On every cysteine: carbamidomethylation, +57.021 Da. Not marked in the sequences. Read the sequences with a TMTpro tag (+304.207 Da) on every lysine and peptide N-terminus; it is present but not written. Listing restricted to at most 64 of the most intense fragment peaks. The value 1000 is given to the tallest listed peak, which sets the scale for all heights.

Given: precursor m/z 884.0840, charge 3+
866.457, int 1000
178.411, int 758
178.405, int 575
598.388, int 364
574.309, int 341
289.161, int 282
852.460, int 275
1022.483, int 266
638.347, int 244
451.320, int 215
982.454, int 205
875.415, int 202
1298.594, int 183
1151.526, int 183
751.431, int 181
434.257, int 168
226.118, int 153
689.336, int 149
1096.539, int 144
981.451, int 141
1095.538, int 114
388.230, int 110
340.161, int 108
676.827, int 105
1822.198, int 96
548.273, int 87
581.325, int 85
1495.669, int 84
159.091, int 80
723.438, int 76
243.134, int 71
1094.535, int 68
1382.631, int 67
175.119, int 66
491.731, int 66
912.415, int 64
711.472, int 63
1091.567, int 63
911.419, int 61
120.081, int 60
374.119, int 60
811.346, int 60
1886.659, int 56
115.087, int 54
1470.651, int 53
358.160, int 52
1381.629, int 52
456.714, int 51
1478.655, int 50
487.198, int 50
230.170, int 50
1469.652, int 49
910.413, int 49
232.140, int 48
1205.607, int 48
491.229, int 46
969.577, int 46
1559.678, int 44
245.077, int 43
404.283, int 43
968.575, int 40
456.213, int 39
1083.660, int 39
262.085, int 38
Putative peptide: EFGIDPQNM(ox)FEFWDWVGGR, probability 99%
Modified residues: oxidation on M9
Molecular formula: C117[13C]7H169N27[15N]2O34S
Mass error: +0.7 ppm
Explained intensity: 50%
Species: Homo sapiens
Residues the ladder does not order: P6-Q7
Ions assigned: 120.081 immonium F, 159.091 immonium W, 175.119 y1, 226.118 int PQ, 232.140 y2, 262.085 int NM(ox), 289.161 y3, 340.161 int PQN, 388.230 y4, 434.257 b1, 487.198 int PQNM(ox), 574.309 y5, 581.325 b2, 638.347 b3, 689.336 y6, 723.438 a4, 751.431 b4, 866.457 b5, 875.415 y7, 1022.483 y8, 1091.567 b7, 1151.526 y9, 1205.607 b8, 1298.594 y10, 1381.629 y11-CH4SO, 1382.631 y11-CH4SO 13C, 1495.669 y12-CH4SO, 1559.678 y12

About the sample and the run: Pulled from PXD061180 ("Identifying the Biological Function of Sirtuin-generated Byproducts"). The biological material was derived from Homo sapiens. Experimental condition: strain: HCT116; material: cell lysate; extract: soluble fraction after 48-58 °C heat gradient; multiplexed treatments: water control, O-acetyl-ADP-ribose, ADP-ribose, nicotinamide, NAD, AMP (1 mM each). Proteins were cut into peptides with trypsin. Spectra were acquired by HCD fragmentation; the instrument was Orbitrap Fusion Lumos.